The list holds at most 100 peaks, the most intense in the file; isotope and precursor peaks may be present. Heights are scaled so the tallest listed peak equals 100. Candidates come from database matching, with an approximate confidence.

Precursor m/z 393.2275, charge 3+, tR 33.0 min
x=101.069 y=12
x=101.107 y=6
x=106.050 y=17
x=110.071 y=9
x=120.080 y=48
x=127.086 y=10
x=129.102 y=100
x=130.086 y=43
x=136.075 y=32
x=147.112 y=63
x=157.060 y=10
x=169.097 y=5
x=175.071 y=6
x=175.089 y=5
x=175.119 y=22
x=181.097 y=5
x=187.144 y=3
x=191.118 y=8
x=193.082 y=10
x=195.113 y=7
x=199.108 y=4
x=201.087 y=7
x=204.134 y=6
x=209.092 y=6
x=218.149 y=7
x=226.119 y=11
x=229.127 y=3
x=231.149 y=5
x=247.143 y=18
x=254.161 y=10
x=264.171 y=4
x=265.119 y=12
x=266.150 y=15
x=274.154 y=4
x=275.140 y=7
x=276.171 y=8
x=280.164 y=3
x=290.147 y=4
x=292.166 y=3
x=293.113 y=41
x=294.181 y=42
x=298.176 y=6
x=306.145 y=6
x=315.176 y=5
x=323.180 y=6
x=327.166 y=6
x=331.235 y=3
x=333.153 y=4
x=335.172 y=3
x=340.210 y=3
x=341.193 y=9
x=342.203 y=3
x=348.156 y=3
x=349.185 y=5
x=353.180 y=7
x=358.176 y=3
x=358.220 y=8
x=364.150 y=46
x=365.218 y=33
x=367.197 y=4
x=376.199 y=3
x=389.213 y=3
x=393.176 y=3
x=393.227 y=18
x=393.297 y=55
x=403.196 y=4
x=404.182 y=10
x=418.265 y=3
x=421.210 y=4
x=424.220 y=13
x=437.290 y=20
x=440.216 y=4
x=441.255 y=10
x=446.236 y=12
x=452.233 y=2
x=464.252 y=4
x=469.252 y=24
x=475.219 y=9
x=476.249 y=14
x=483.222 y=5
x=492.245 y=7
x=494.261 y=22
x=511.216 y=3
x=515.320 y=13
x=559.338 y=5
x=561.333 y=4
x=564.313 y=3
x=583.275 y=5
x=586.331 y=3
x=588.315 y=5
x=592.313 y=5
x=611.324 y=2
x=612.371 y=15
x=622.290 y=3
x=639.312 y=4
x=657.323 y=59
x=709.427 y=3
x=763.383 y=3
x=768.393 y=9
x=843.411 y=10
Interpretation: RPSQPPPSLAK 0.99
Monoisotopic mass: 1176.6615 Da
Matched intensity: 31%
Backbone bonds with an ion: 9 of 10
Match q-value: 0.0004
Observed mass: 1176.661 Da
Order not shown by the fragments: R1-P2
Assignments:
- y_1+, 147.112
- y_2+, 218.149
- y_3+, 331.235
- y_4+, 418.265
- y_5+, 515.320
- y_6+, 612.371
- y_7+, 709.427
- b_2+, 254.161
- b_3+, 341.193
- b_4+, 469.252
- b_8++, 424.220
- y_1-H2O+, 129.102
- y_1-NH3+, 130.086
- y_6-NH3++, 298.176
- b_3-H2O+, 323.180
- b_5-NH3++, 275.140
- a_4+, 441.255
- parent+++, 393.227
- PPP internal, 292.166
- imm. Q, 101.069
- imm. K, 101.107

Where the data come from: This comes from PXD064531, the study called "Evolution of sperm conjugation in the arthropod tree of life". Sample details: organism: Cuerna striata; material: spermatostyles (pooled from several males); extract: SDS-PAGE gel slice, in-gel tryptic digest; fraction: gel slice 3. enzyme=trypsin. MS instrument: Orbitrap Fusion Lumos.